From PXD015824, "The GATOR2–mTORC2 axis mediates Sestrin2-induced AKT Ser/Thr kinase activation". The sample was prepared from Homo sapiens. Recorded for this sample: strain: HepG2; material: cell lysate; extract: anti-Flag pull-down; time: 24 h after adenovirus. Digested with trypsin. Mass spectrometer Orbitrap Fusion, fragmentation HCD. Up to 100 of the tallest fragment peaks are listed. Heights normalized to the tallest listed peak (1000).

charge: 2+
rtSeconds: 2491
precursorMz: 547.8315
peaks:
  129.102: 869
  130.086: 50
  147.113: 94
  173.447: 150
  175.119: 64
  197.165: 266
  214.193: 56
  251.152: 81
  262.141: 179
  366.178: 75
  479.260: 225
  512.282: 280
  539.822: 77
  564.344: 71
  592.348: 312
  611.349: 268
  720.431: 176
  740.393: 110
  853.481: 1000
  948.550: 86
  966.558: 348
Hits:
#1 KILEVHIDK | 99%
Formula: C50H87N13O14
Calculated mass: 1093.6495 Da
Mass error: -1.0 ppm
Share of listed intensity explained: 81%
Cleavages seen: 8 of 8
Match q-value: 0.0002
Source protein: DnaJ homolog subfamily A member 1 (DNAJA1, P31689)
Residues: 206-214
Observed mass: 1093.648 Da
Matched peaks:
* 853.481 = y7
* 129.102 = y1-H2O
* 966.558 = y8
* 512.282 = y4
* 611.349 = y5
* 479.260 = internal LEVH
* 262.141 = y2
* 720.431 = b6
* 740.393 = y6
* 147.113 = y1
* 948.550 = b8
* 251.152 = internal HI
* 366.178 = internal EVH
* 214.193 = a2
* 130.086 = y1-NH3